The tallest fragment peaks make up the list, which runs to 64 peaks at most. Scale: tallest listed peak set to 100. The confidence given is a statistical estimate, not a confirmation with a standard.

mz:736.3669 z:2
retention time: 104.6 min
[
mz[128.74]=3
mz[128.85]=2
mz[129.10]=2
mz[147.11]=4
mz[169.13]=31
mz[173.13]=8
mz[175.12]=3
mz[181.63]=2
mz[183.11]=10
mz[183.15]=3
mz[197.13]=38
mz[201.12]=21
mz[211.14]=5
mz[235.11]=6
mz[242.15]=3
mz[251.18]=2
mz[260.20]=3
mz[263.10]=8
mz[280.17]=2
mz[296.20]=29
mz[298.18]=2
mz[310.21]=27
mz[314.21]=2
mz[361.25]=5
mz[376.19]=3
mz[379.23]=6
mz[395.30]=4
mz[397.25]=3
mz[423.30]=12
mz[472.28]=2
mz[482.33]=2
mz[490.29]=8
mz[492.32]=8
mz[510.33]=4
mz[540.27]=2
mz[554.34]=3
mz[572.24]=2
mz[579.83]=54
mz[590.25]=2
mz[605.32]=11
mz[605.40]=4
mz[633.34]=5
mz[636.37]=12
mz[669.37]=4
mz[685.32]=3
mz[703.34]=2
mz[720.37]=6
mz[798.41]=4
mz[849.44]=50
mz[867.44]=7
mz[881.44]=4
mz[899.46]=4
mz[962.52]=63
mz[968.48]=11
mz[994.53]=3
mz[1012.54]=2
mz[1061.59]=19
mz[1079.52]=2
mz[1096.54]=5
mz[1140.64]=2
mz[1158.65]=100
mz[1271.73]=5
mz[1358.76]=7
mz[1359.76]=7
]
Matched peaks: 175.12 -> y_1, 235.11 -> a_2, 263.10 -> b_2, 376.19 -> b_3, 605.32 -> y_10^2+, 633.34 -> y_5, 703.34 -> y_6-NH3, 720.37 -> y_6, 867.44 -> y_7, 968.48 -> y_8, 1079.52 -> y_9-NH3, 1096.54 -> y_9
Proposed sequence: DFLQTFSPDVFR (0.98)
Modified residues: none; Formula: C69H98N16O20; Error: +3.3 ppm; Share of listed intensity explained: 10%; Neutral mass: 1470.719 Da; Order not shown by the fragments: D1-F2, P8-F11
Another precursor seems to contribute: ISLPVILMDETLK, charge 2, m/z 736.43; its peaks: 147.11 -> y_1, 201.12 -> b_2, 260.20 -> y_2, 314.21 -> b_3, 361.25 -> y_3, 490.29 -> y_4, 510.33 -> b_5, 849.44 -> y_7, 962.52 -> y_8, 1061.59 -> y_9, 1158.65 -> y_10, 1271.73 -> y_11, 1358.76 -> y_12

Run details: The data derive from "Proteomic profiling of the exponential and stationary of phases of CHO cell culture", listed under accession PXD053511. Biological source: Cricetulus griseus. The sample: strain: CHO-K1GS (non-antibody producing); material: cell pellet; medium: CD FortiCHO with 4 mM L-glutamine; treatment: cycloheximide before harvest; dose: 100 µg/ml for 5 min; time: 96 h (exponential phase). Digestion: trypsin. Fragmentation was carried out by HCD, with Orbitrap Eclipse as the instrument.